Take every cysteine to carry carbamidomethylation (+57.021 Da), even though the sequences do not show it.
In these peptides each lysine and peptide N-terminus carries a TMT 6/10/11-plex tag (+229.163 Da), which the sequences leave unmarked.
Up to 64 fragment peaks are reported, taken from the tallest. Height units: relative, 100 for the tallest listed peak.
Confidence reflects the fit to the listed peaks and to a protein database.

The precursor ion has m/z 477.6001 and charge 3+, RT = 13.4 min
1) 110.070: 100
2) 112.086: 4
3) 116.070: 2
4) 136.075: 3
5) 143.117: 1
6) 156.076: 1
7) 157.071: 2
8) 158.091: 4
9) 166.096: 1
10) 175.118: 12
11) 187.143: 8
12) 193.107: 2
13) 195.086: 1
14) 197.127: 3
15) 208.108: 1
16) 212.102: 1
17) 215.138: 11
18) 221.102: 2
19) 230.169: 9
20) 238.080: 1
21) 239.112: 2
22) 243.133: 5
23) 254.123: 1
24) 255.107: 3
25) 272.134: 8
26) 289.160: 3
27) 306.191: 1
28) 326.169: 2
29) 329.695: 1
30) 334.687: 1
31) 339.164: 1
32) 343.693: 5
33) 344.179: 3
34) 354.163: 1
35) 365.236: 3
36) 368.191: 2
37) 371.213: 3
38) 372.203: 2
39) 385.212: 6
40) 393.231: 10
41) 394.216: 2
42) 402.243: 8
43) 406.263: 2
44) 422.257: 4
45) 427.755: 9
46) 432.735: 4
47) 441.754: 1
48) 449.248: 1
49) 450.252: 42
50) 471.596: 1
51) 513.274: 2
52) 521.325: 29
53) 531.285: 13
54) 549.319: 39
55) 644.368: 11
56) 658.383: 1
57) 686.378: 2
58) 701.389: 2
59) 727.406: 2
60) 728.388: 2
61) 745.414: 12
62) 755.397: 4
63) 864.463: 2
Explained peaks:
  175.118 y1 +R
  289.160 y2 +N
  402.243 y3 +I
  531.285 y4 +E
  644.368 y5 +L
  745.414 y6 +T
  393.231 b1 +Y
  450.252 b2 +G
  549.319 b3 +V
  686.378 b4 +H
  343.693 b4²⁺
  394.216 b5²⁺ +T
  158.091 y1-NH3
  272.134 y2-NH3
  513.274 y4-H2O
  727.406 y6-H2O
  728.388 y6-NH3
  864.463 y7-H2O
  432.735 y7-H2O²⁺
  334.687 b4-H2O²⁺
  441.754 b6-H2O²⁺
  365.236 a1
  422.257 a2
  521.325 a3
  658.383 a4
  471.596 precursor-H2O³⁺
  187.143 internal TL-CO
  197.127 internal TL-H2O
  215.138 internal TL
  221.102 internal HT-H2O
  239.112 internal HT
  243.133 internal LE
  326.169 internal TLE-H2O
  344.179 internal TLE
  110.070 imm H
  112.086 imm R-NH3
  136.075 imm Y
  230.169 tag ion
Proposed peptide: YGVHTLEINR
Match confidence: 0.99
Competing matches: none
Modified residues: only the fixed ones
Chemical formula: C61[13C]4H104N17[15N]O18
Calculated monoisotopic mass: 1429.7881 Da
Error: -6.7 ppm
Bond coverage: 9 of 9
Precursor neutral mass: 1429.778 Da
Residues the ladder does not order: none

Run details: Peptides were produced with trypsin as the protease. Note that fragmentation was by HCD.